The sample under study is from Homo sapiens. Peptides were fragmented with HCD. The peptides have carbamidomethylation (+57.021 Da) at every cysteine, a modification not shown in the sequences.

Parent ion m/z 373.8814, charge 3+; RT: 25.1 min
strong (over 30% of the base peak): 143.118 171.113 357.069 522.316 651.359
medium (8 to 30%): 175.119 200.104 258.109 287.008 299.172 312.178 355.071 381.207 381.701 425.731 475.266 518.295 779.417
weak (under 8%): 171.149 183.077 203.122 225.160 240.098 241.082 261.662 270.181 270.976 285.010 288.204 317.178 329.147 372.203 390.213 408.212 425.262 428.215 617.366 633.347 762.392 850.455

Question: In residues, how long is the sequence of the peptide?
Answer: It has 10 residues.

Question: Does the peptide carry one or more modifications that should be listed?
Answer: Negative.

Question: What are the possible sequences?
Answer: AVVAQEPLHR
Posterior probability: 0.99

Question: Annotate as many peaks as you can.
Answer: a2 143.12, y4 522.32, b2 171.11, y5 651.36, y8^2+ 475.27, y6 779.42, y1 175.12, y7^2+ 425.73, y6-NH3^2+ 381.70, y6-H2O^2+ 381.21, int AQ 200.10, int VAQ 299.17, int QE 258.11, y2 312.18, y7 850.46, int AQE 329.15, y6-NH3 762.39, int VAQE 428.22, y6^2+ 390.21, y5-H2O 633.35, int QE-H2O 240.10, y4^2+ 261.66, y3 425.26, y5-H2O^2+ 317.18, b3 270.18

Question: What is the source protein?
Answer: 116 kDa U5 small nuclear ribonucleoprotein component (EFTUD2, Q15029), residues 794 to 803.

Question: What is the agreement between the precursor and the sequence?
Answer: m/z (calc) = 373.8805; error = +2.4 ppm.

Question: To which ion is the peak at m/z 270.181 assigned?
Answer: Ion b3 is the peak at m/z 270.181: the first 3 residues (AVV), charge 1+.

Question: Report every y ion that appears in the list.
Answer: y1, y2, y3, y4, y5, y6, y7 and y8.